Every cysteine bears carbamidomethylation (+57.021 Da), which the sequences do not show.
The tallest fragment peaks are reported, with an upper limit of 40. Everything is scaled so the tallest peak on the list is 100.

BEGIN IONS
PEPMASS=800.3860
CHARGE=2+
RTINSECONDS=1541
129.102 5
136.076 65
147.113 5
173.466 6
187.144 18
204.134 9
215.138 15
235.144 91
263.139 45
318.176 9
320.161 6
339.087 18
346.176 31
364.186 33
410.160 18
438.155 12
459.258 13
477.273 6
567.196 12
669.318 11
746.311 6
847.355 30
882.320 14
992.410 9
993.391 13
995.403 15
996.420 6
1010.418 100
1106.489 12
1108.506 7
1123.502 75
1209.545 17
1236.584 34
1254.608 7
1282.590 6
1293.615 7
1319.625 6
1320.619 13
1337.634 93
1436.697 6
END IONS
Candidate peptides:
#1 YVTLIYTNYENGK and a sodium ion in place of a proton (+21.982 Da), position not fixed by the fragments - 90%
Protein's organism: Mus musculus
Ions assigned: 147.113 is y1+ +K, 204.134 is y2+ +G, 318.176 is y3+ +N, 746.311 is y6+ +NYE(na), 847.355 is y7+ +T, 1010.418 is y8+ +Y, 1123.502 is y9+ +I, 1236.584 is y10+ +L, 1337.634 is y11+ +T, 669.318 is y11++, 1436.697 is y12+ +V, 263.139 is b2+ +YV, 364.186 is b3+ +T, 477.273 is b4+ +L, 1282.590 is b10+, 129.102 is y1-H2O+, 992.410 is y8-H2O+, 993.391 is y8-NH3+, 1319.625 is y11-H2O+, 346.176 is b3-H2O+, 459.258 is b4-H2O+, 235.144 is a2+, 1254.608 is a10+, 187.144 is TL-CO internal, 215.138 is TL internal, 136.076 is immonium Y

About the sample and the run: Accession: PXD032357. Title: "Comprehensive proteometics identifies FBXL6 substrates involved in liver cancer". Source organism: Mus musculus. Sample details: material: liver tissue; health: hepatocellular carcinoma. Digestion: trypsin. Measured on Orbitrap Fusion (HCD).